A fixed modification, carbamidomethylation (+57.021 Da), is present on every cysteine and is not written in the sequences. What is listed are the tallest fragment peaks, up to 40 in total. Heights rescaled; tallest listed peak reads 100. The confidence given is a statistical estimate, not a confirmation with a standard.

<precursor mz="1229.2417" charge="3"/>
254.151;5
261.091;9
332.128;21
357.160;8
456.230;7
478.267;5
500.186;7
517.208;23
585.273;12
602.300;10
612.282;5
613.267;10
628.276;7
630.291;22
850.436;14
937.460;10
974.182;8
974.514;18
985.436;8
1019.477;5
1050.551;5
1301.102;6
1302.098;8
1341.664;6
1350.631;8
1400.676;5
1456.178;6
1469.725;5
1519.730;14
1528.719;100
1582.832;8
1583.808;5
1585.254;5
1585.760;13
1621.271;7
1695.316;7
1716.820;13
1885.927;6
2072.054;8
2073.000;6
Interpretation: GQMEAIPCVVGDEEVWTSDIQYQLSPFNHAHK
Confidence: probable
Modified residues: only the fixed ones
Formula: C162H241N43O52S2
Mass error: +1.5 ppm
From protein: Delta-1-pyrroline-5-carboxylate dehydrogenase, mitochondrial (Aldh4a1, Q8CHT0)
Neutral mass: 3684.703 Da
Residues the ladder does not order: G1-A5, P7-V9, G11-W16, T17-D19, Y22-Q23, P26-K32
Fragment matches: {"int(ME)": 261.091, "int(MEA)": 332.128, "int(PCV)": 357.160, "int(PCVV)": 456.230, "b5-NH3": 500.186, "b5": 517.208, "a6": 602.300, "b6-H2O": 612.282, "b6-NH3": 613.267, "int(PCVVGD)": 628.276, "b6": 630.291, "y7": 850.436, "y8": 937.460, "y9": 1050.551, "y22^2+": 1301.102, "y11": 1341.664, "y23^2+": 1350.631, "y12": 1469.725, "y26-H2O^2+": 1519.730, "y26^2+": 1528.719, "y13": 1582.832, "y27^2+": 1585.254, "y27^2+ iso1": 1585.760, "y16": 1885.927}

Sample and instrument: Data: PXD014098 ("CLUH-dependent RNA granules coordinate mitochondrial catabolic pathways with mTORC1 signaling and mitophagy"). The sample is from Mus musculus. Conditions of this sample: material: primary hepatocytes; genotype: liver-specific Cluh knockout. Cleaved with trypsin. These are HCD spectra acquired on Q Exactive.